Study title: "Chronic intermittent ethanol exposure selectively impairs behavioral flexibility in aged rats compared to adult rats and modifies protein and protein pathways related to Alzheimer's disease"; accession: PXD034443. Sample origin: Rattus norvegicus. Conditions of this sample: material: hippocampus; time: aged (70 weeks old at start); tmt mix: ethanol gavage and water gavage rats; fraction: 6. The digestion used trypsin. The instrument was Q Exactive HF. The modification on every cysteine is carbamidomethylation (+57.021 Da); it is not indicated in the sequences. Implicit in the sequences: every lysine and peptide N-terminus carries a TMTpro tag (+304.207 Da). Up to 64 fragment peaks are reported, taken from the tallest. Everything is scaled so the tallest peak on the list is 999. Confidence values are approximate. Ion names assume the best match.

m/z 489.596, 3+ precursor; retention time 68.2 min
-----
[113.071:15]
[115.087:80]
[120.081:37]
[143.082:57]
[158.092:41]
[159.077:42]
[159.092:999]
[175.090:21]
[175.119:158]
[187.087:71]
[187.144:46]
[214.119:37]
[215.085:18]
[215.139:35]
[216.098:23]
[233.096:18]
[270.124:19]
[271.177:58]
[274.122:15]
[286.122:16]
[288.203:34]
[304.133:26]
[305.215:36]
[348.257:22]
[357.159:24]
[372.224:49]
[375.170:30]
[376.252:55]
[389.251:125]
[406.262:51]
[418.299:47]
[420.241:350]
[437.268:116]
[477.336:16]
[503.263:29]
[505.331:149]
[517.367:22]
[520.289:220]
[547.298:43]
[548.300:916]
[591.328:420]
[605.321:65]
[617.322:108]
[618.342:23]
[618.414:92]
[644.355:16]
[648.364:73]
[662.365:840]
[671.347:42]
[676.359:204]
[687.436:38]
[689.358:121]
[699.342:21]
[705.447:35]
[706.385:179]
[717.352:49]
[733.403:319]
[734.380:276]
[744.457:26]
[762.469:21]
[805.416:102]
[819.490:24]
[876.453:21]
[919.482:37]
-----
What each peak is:
  175.119 y1
  288.203 y2
  389.251 y3
  520.289 y4
  591.328 y5
  662.365 y6
  733.403 y7
  919.482 y8
  420.241 b1
  548.300 b2
  734.380 b3
  805.416 b4
  876.453 b5
  158.092 y1-17
  271.177 y2-17
  372.224 y3-17
  503.263 y4-17
  644.355 y6-18
  717.352 b3-17
  706.385 a3
  115.087 internal-AA-28
  143.082 internal-AA
  187.144 internal-TL-28
  214.119 internal-AAA
  215.085 internal-MT-18
  215.139 internal-TL
  233.096 internal-MT
  274.122 internal-AAM
  286.122 internal-AMT-18
  304.133 internal-AMT
  375.170 internal-AAMT
  159.092 imm W
  305.215 intact tag
Suggested sequence: DQWAAAMTLR
Reliability: near certain, 99%
Alternative assignments: none found
Modifications: only the fixed ones; Calculated monoisotopic mass: 1465.7672 Da; Intensity explained: 77%; Precursor neutral mass: 1465.766 Da; Order not shown by the fragments: none